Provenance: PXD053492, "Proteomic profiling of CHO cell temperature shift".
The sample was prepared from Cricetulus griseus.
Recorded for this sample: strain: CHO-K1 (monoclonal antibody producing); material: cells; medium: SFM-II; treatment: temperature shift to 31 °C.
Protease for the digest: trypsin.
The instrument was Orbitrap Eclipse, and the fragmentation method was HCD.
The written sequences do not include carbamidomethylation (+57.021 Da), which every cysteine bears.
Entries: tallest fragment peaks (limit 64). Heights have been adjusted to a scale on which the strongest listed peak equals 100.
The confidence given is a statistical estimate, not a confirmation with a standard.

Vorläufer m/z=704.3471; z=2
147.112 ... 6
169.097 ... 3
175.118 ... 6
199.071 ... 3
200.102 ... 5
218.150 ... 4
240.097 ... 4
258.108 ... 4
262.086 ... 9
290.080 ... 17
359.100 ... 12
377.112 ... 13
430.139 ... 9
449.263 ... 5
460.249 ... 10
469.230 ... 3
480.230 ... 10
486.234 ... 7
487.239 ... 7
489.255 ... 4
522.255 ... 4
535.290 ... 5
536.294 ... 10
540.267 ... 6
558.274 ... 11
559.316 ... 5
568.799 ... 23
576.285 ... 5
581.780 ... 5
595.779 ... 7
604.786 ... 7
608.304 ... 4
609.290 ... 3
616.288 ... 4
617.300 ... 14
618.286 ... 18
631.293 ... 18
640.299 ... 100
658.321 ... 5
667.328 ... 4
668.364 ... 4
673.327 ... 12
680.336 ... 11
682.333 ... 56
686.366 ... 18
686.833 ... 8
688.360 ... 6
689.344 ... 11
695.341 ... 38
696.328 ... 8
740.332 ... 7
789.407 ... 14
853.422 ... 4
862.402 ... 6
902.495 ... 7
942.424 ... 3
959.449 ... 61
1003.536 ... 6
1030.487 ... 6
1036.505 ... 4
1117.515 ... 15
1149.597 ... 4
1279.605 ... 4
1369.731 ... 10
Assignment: SSTETLTEVPSTR - confident
Molecular formula: C57H98N16O25; Monoisotopic mass: 1406.6889 Da; Share of listed intensity explained: 15%; Backbone bonds with an ion: 7 of 12
Peak labels:
* 695.341 = p-H2O++
* 789.407 = y7
* 558.274 = y10-NH3++
* 460.249 = y4
* 902.495 = y8
* 175.118 = y1
* 1003.536 = y9
* 688.360 = y6
* 559.316 = y5
* 258.108 = b3-H2O